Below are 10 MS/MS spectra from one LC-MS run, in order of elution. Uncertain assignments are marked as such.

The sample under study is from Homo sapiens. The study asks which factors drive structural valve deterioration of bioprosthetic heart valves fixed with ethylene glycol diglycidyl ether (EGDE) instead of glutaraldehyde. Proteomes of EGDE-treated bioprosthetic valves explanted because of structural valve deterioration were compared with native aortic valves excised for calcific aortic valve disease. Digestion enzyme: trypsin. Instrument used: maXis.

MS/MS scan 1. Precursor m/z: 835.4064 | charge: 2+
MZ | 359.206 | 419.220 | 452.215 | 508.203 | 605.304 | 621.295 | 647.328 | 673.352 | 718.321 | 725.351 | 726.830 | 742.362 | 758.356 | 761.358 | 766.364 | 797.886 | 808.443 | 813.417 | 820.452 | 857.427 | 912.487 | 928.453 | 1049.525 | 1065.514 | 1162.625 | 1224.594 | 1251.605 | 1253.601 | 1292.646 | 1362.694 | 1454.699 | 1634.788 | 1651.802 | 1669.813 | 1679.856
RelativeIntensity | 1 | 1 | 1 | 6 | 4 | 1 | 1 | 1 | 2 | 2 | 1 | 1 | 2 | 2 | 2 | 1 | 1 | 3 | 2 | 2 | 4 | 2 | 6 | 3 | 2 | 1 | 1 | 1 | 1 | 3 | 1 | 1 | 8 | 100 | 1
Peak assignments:
419.220: y(4)
508.203: b(4)
605.304: y(5)
621.295: b(5)
718.321: b(12)-NH3²⁺
725.351: y(13)²⁺
726.830: b(12)²⁺
742.362: y(6)
758.356: b(6)
857.427: b(7)
928.453: b(8)
1049.525: y(9)
1065.514: b(9)
1162.625: y(10)
1251.605: b(10)
1362.694: y(12)
1669.813: parent
Top candidate: (+57.02)-YSAELHVAHWNSAK [0.70]

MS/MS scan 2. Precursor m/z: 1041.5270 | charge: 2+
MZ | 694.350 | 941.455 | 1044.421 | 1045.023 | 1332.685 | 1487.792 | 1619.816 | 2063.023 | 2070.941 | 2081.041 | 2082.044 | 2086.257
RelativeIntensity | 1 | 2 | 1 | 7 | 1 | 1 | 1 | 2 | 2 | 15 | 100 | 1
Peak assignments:
694.350: b(6)
941.455: y(18)²⁺
1487.792: y(15)
2082.044: parent
Top candidate: TVHEQVGGPSLTSDLQAQSK [0.60]

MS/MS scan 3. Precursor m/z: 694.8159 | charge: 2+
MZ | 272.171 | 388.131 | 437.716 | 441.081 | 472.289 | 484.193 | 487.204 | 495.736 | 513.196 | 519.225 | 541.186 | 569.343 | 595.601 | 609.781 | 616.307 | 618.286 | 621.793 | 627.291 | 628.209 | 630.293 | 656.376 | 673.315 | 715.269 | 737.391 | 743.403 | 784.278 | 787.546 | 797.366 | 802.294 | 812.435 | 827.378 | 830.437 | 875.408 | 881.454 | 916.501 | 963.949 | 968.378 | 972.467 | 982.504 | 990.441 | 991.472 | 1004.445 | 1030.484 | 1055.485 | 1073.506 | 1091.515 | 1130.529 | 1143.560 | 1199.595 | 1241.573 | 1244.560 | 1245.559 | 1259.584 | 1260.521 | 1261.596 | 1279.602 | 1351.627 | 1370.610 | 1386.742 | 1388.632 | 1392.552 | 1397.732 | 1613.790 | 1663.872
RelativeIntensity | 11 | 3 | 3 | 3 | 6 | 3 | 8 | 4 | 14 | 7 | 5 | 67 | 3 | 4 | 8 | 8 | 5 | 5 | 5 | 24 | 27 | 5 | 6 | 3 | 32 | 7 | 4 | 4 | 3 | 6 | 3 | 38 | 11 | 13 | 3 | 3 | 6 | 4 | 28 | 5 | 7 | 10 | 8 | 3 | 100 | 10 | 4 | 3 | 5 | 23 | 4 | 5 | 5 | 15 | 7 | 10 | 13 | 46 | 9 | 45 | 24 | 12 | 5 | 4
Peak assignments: nothing assigned
Top candidate: no confident match

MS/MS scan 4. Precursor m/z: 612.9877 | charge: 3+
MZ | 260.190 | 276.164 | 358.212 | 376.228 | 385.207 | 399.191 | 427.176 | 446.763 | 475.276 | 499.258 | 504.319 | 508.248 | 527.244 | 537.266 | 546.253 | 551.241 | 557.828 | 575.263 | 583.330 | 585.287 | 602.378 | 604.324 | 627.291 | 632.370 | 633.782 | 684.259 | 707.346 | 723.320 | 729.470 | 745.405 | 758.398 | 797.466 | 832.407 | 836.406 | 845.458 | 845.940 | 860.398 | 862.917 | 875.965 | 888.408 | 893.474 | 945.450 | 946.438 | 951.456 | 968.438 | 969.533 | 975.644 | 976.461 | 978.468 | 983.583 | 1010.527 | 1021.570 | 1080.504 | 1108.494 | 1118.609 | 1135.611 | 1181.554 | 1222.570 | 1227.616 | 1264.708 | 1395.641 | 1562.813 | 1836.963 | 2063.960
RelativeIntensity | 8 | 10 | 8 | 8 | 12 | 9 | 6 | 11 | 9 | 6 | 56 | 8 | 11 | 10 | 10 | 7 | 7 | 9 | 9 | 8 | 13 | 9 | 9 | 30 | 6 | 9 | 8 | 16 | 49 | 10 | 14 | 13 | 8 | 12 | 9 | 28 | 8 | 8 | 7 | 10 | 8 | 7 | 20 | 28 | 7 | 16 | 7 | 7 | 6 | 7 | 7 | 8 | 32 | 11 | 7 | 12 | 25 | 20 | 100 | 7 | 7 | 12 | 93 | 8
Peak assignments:
358.212: internal PIF
446.763: y(7)²⁺
475.276: y(8)²⁺
504.319: y(4)
632.370: y(11)²⁺
707.346: b(13)-NH3²⁺
729.470: y(6)
845.458: y(15)²⁺
845.940: b(15)²⁺
888.408: b(8)
945.450: b(9)
1080.504: a(10)
1108.494: b(10)
1118.609: y(10)-NH3
1135.611: y(10)
1836.963: parent
Top candidate: FTN(-17.03)DIKDAGYPKPIFK [0.70]

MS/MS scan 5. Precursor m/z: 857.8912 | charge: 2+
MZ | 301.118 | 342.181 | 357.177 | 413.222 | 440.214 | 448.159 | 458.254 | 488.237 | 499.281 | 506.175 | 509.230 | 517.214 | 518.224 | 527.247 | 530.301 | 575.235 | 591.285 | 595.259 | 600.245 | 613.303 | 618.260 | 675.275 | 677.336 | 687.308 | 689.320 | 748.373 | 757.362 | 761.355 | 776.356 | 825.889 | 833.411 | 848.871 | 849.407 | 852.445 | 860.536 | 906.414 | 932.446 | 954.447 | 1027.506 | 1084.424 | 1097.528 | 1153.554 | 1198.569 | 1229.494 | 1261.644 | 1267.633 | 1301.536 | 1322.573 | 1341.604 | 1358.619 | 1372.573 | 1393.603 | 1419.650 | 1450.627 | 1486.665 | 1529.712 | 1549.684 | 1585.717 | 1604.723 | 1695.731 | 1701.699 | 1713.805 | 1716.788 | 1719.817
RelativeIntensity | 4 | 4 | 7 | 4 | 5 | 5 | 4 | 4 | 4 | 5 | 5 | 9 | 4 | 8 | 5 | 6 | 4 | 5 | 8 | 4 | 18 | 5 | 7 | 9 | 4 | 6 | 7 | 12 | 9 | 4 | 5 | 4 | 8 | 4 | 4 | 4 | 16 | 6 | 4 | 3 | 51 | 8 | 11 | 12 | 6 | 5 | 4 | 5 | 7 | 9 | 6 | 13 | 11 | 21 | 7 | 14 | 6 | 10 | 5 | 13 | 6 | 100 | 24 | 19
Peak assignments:
357.177: b(4)
517.214: b(5)
591.285: y(12)-NH3²⁺
600.245: b(6)-H2O
618.260: b(6)
848.871: parent-H2O²⁺
1097.528: y(11)
1198.569: y(12)
1322.573: b(13)
1341.604: y(13)-NH3
1358.619: y(13)
1393.603: b(14)
1450.627: b(15)
1549.684: b(16)
Top candidate: ADIGC(+57.02)TPGSGKDYAGVF [0.90]
Modifications: carbamidomethylation on C5
Share of listed intensity explained: 28%
Protein: Complement C3 (C3, P01024)
Species: Homo sapiens
Specificity: one end was not made by the enzyme

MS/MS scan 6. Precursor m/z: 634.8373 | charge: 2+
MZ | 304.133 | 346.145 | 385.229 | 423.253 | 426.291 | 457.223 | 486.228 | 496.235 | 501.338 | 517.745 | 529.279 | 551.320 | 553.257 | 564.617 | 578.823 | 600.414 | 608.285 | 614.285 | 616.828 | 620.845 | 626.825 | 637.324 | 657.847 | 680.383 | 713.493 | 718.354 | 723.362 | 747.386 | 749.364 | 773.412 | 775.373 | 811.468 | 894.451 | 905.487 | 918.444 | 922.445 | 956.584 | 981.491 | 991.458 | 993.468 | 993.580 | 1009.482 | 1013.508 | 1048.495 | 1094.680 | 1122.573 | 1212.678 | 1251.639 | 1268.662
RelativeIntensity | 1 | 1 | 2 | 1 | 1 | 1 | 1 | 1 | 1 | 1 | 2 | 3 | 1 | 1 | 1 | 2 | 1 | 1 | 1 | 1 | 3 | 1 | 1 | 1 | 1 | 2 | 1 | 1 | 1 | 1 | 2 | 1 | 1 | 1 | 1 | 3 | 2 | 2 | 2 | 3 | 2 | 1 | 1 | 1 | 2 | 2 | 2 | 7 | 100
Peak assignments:
496.235: b(8)-H2O²⁺
529.279: b(4)-NH3
551.320: y(5)
718.354: b(5)
723.362: y(6)
747.386: a(6)
775.373: b(6)
894.451: a(7)
922.445: b(7)
991.458: b(8)-H2O
1009.482: b(8)
1122.573: b(9)
1268.662: parent
Top candidate: FRIED(+57.02)GFSLK [0.35]

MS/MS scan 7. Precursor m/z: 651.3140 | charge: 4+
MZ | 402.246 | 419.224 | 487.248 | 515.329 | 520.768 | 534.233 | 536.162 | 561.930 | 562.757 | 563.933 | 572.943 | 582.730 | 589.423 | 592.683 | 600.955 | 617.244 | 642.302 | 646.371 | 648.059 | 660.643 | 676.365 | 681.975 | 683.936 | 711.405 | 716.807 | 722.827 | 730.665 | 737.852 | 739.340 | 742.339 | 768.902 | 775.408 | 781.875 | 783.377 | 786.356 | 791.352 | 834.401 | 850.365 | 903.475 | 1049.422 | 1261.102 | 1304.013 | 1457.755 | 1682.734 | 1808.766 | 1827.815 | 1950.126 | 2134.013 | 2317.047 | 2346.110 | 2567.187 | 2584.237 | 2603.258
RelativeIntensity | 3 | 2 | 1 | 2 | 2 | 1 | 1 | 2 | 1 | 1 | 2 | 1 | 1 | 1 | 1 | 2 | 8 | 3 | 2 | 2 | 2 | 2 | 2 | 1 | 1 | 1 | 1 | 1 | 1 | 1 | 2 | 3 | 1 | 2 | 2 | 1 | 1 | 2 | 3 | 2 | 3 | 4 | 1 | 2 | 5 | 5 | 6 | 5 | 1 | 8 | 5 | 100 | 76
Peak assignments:
402.246: y(4)
515.329: y(5)
520.768: y(9)²⁺
582.730: b(10)-H2O²⁺
646.371: y(6)
716.807: b(13)-NH3²⁺
775.408: y(7)
781.875: b(14)²⁺
903.475: y(8)
1682.734: b(15)-NH3
1827.815: b(16)
2134.013: y(19)
2346.110: y(21)
Top candidate: QKPDGVFQEDAPVIHQEMIGGLR, carrying a calcium ion in place of two protons (+37.947 Da) at an undetermined site [0.40]

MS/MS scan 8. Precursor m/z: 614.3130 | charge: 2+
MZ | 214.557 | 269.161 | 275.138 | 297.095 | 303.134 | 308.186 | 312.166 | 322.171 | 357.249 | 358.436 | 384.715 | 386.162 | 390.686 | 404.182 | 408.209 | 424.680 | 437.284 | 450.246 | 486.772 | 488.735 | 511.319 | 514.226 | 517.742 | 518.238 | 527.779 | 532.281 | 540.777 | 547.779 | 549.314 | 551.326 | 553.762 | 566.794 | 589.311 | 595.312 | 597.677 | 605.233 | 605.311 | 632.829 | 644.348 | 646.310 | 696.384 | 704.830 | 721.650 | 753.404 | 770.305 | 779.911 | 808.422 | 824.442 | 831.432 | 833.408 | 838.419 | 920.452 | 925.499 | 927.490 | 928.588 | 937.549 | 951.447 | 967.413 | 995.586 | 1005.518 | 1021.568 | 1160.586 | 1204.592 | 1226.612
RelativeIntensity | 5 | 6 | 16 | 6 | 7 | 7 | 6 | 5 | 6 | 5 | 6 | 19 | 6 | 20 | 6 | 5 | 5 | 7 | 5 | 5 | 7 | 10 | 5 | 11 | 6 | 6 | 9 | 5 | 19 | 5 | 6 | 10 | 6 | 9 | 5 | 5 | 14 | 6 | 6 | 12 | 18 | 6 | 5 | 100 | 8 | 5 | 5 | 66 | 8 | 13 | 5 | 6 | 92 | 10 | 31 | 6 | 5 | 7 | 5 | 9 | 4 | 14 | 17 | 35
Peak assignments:
275.138: a(2)
303.134: b(2)
404.182: b(3)
450.246: y(3)
514.226: b(5)-H2O
527.779: y(9)-H2O²⁺
549.314: y(4)
605.311: parent-H2O²⁺
696.384: y(5)
753.404: y(6)
824.442: y(7)
Top candidate: (+26.02)-EFTAGFVQFR [0.85]
Modifications: an acetaldehyde adduct on the N-terminus
Share of listed intensity explained: 36%
Protein: Intelectin-1 (ITLN1, Q8WWA0)
Species: Homo sapiens

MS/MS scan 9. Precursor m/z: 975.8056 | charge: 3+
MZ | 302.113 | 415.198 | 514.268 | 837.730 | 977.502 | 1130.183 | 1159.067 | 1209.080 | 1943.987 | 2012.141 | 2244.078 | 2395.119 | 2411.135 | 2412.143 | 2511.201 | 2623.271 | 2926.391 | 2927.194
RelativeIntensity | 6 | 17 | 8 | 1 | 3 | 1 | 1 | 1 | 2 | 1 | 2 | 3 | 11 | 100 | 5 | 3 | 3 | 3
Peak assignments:
302.113: b(2)
415.198: b(3)
514.268: b(4)
2244.078: y(18)
2395.119: y(20)-NH3
2412.143: y(20)
2511.201: y(21)
Top candidate: DWLVPATC(+57.02)EPIQSVFFFSGDKYYR [0.60]

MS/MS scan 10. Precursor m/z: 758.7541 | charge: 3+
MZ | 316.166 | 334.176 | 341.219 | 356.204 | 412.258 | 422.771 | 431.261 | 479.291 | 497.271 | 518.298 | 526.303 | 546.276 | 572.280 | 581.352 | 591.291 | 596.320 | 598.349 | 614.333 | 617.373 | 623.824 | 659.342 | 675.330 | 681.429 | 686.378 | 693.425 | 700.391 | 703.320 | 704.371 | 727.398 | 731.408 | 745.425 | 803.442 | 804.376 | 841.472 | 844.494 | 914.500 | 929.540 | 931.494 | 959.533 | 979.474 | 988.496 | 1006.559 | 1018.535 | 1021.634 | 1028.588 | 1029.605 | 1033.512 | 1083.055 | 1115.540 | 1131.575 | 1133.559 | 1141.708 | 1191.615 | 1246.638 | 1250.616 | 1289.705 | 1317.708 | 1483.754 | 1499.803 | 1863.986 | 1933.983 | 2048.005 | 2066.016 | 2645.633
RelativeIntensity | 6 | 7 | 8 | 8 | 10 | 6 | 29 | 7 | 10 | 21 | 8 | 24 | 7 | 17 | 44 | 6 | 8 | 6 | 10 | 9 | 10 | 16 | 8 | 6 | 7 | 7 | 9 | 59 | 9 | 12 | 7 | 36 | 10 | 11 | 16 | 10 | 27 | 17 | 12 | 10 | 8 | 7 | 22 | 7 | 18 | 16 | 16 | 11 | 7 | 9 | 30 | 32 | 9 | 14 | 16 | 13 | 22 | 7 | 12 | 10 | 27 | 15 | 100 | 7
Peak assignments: nothing assigned
Top candidate: none found